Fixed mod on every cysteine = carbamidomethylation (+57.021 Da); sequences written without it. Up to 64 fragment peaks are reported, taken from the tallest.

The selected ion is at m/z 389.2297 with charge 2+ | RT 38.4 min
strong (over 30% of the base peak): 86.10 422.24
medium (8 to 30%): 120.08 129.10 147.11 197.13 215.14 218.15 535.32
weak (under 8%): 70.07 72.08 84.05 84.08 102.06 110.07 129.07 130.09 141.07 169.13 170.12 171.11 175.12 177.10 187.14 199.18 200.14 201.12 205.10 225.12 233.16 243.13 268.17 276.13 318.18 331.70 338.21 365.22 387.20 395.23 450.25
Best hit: ELLGFAK - near certain
Mods: none
Theoretical neutral mass: 776.4432 Da
Explained intensity: 86%
Cleavages seen: 5 of 6
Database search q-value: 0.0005
Precursor neutral mass: 776.445 Da
Stretches of unproven order: E1-L2
Labelled peaks:
86.10	imm L/I
422.24	y4
120.08	imm F
215.14	a2
218.15	y2
147.11	y1
535.32	y5
129.10	y1-H2O
84.08	imm K-NH3
84.05	imm E-H2O
130.09	y1-NH3
365.22	y3
205.10	internal GF
102.06	a1
177.10	internal GF-CO
318.18	internal LGF
200.14	y2-H2O
225.12	b2-H2O
268.17	y5++
338.21	b3-H2O
243.13	b2
276.13	internal GFA
171.11	internal LG
395.23	b4-H2O
201.12	y2-NH3

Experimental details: The digest was prepared with trypsin. Fragmentation: HCD.